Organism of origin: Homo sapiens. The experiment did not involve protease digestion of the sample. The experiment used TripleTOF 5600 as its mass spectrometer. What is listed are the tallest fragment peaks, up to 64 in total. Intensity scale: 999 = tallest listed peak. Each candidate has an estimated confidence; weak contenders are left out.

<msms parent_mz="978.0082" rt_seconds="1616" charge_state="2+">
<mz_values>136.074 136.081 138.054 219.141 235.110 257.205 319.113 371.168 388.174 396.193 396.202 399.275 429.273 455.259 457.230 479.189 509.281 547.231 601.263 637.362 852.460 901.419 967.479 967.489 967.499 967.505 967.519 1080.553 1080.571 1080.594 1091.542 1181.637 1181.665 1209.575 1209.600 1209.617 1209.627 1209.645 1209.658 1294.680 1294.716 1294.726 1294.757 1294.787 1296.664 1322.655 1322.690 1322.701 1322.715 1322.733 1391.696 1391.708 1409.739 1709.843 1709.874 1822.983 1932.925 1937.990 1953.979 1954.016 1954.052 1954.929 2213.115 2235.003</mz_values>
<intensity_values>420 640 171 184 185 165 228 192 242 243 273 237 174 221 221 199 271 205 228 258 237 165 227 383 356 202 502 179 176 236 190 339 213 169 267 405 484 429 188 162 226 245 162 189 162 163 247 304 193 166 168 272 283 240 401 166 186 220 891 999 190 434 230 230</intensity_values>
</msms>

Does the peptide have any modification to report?
Yes, it has cyclisation to pyroglutamate on the N-terminus.

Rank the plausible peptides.
[Gln->pyro-Glu]-QQRLKSQDLELSWNLN (0.99)

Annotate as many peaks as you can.
396.202 = b3; 509.281 = b4; 852.460 = b7; 967.499 = b8; 1080.571 = b9; 1209.627 = b10; 1322.701 = b11; 1409.739 = b12; 1709.874 = b14; 1391.708 = b12-H2O; 1294.716 = a11

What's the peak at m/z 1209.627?
For m/z 1209.627, the assignment is b10: the first 10 residues (QQRLKSQDLE), charge 1+.